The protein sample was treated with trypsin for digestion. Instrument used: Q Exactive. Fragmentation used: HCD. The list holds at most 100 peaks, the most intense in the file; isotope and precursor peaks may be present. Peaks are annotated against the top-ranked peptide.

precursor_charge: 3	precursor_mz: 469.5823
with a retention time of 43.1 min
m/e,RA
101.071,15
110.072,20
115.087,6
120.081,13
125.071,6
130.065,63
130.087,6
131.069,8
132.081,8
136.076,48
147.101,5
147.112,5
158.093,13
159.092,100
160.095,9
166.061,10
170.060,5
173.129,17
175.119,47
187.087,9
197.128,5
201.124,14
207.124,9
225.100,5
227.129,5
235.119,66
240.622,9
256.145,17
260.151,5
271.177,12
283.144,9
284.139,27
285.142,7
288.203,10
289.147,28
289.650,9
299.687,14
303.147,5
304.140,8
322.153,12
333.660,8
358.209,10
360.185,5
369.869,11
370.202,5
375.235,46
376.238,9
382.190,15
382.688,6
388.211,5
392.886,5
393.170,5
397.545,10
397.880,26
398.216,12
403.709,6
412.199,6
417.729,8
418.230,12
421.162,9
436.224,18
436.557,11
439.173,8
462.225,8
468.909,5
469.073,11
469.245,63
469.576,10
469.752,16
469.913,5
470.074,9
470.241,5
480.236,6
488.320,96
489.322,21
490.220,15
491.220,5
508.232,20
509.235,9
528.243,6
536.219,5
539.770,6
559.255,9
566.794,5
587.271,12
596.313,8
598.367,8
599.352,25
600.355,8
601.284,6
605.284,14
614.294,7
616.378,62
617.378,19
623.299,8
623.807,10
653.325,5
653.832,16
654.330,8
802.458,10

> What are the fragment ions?
175.12 y1 +R, 288.20 y2 +L, 375.24 y3 +S, 488.32 y4 +I, 616.38 y5 +Q, 802.46 y6 +W, 235.12 b2 +PH, 322.15 b3 +S, 508.23 b4 +W, 605.28 b5 +P, 303.15 b5^2+, 158.09 y1-NH3, 271.18 y2-NH3, 358.21 y3-NH3, 598.37 y5-H2O, 599.35 y5-NH3, 299.69 y5-H2O^2+, 304.14 b3-H2O, 490.22 b4-H2O, 587.27 b5-H2O, 207.12 a2, 480.24 a4, 173.13 internal IS-CO, 201.12 internal IS, 225.10 internal HS, 256.15 internal WP-CO, 284.14 internal WP, 412.20 internal PWQ, 101.07 immonium Q, 110.07 immonium H, 159.09 immonium W, 160.10 immonium W iso1, 285.14 internal WP iso1, 376.24 y3 iso1, 489.32 y4 iso1, 491.22 b4-H2O iso1, 509.24 b4 iso1, 600.36 y5-NH3 iso1, 617.38 y5 iso1

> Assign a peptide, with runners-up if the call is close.
PHSWPWQISLR (99%)